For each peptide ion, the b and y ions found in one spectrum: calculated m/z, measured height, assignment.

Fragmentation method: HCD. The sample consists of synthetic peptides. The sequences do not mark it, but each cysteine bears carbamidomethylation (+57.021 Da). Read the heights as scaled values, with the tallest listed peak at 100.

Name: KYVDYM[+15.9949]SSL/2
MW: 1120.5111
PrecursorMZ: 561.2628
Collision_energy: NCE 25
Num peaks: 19
132.102 78 y1
219.134 79 y2
292.166 12 b2
306.166 29 y3
335.166 2 b5^2+
391.234 60 b3
408.683 95 b6^2+
452.199 18 b7^2+
453.201 25 y4
495.715 10 b8^2+
506.261 38 b4
616.265 10 y5
669.324 72 b5
731.292 11 y6
816.360 100 b6
830.360 5 y7
903.392 80 b7
990.424 93 b8
993.423 1 y8

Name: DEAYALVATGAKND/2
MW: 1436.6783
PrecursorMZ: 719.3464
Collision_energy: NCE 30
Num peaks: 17
245.077 86 b2
248.088 11 y2
316.114 100 b3
376.183 26 y3
447.220 7 y4
479.177 19 b4
504.241 28 y5
550.214 30 b5
605.289 33 y6
663.298 22 b6
676.326 64 y7
762.367 9 b7
775.394 46 y8
888.479 45 y9
959.516 38 y10
1122.579 19 y11
1193.616 9 y12

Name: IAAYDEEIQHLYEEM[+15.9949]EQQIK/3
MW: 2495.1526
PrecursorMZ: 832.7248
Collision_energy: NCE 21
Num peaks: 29
147.113 9 y1
185.128 55 b2
256.166 27 b3
260.197 5 y2
388.255 2 y3
419.229 5 b4
516.314 2 y4
534.256 5 b5
585.775 4 b10^2+
607.274 2 y9^2+
642.317 7 b11^2+
645.357 4 y5
723.849 5 b12^2+
732.345 7 y11^2+
788.370 7 b13^2+
796.375 7 y12^2+
852.917 9 y13^2+
917.438 9 y14^2+
921.435 5 y7
981.959 16 y15^2+
1039.473 45 y16^2+
1050.477 9 y8
1054.959 2 b17^2+
1118.989 4 b18^2+
1121.004 45 y17^2+
1156.523 100 y18^2+
1175.531 7 b19^2+
1192.042 35 y19^2+
1213.541 5 y9

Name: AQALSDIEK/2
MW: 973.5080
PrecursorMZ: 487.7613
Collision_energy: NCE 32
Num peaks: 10
147.113 6 y1
200.103 56 b2
271.140 17 b3
276.155 12 y2
352.695 2 y6^2+
389.239 13 y3
504.266 8 y4
591.298 29 y5
704.383 29 y6
775.420 100 y7

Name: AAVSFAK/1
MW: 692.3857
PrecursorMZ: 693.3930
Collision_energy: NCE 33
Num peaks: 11
143.081 22 b2
147.113 36 y1
218.150 71 y2
242.150 34 b3
329.182 57 b4
365.218 62 y3
452.250 100 y4
476.250 15 b5
547.287 15 b6
551.319 27 y5
622.356 7 y6

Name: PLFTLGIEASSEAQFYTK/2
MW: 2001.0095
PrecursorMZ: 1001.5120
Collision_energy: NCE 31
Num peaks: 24
147.113 15 y1
211.144 100 b2
248.160 24 y2
358.213 59 b3
411.224 27 y3
459.260 53 b4
558.292 31 y4
572.344 20 b5
629.366 30 b6
686.351 18 y5
742.450 17 b7
757.388 21 y6
871.492 11 b8
886.430 5 y7
942.529 3 b9
973.463 17 y8
1029.562 5 b10
1060.495 37 y9
1131.532 33 y10
1260.574 58 y11
1373.658 15 y12
1430.680 59 y13
1543.764 13 y14
1644.812 5 y15